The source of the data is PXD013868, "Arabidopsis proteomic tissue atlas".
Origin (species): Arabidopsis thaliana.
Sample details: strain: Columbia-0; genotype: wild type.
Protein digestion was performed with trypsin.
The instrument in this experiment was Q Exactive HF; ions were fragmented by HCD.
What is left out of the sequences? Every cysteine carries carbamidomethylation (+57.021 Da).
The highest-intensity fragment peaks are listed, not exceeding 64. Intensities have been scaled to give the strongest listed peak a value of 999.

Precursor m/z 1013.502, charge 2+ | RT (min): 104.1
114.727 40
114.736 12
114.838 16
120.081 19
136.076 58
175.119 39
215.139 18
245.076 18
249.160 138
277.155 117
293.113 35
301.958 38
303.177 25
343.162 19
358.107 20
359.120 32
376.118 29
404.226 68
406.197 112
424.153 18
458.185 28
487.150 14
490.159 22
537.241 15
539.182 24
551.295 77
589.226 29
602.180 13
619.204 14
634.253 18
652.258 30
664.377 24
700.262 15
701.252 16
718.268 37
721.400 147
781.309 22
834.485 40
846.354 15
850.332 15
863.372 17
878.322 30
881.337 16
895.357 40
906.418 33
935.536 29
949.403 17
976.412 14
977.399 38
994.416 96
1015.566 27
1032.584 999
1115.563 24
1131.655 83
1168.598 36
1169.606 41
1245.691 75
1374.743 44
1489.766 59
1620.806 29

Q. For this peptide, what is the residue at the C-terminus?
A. Arginine, R.

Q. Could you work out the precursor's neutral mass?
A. 2024.989 Da, the result of (m/z minus 1.00728) times 2.

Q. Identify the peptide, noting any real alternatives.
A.
1. LYEMDENVPTLGLFTQR	secure, 99%

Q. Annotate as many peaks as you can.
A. 120.081: Imm-F; 136.076: Imm-Y; 175.119: y1+; 215.139: TL internal; 245.076: DE internal; 249.160: a2+; 277.155: b2+; 293.113: YE internal; 303.177: y2+; 343.162: ENV internal; 358.107: EMD-H2O internal; 359.120: DEN internal; 376.118: EMD internal; 404.226: y3+; 406.197: b3+; 424.153: YEM internal; 458.185: DENV internal; 490.159: MDEN internal; 537.241: b4+; 539.182: YEMD internal; 551.295: y4+; 634.253: b5-H2O+; 652.258: b5+; 664.377: y5+; 721.400: y6+; 781.309: b6+; 834.485: y7+; 878.322: b7-NH3+; 895.357: b7+; 935.536: y8+; 976.412: b8-H2O+; 977.399: b8-NH3+; 994.416: b8+; 1015.566: y9-NH3+; 1032.584: y9+; 1131.655: y10+; 1245.691: y11+; 1374.743: y12+; 1489.766: y13+; 1620.806: y14+

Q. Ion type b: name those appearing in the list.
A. b2, b3, b4, b5, b6, b7 and b8.

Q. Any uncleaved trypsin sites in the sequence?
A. There are none.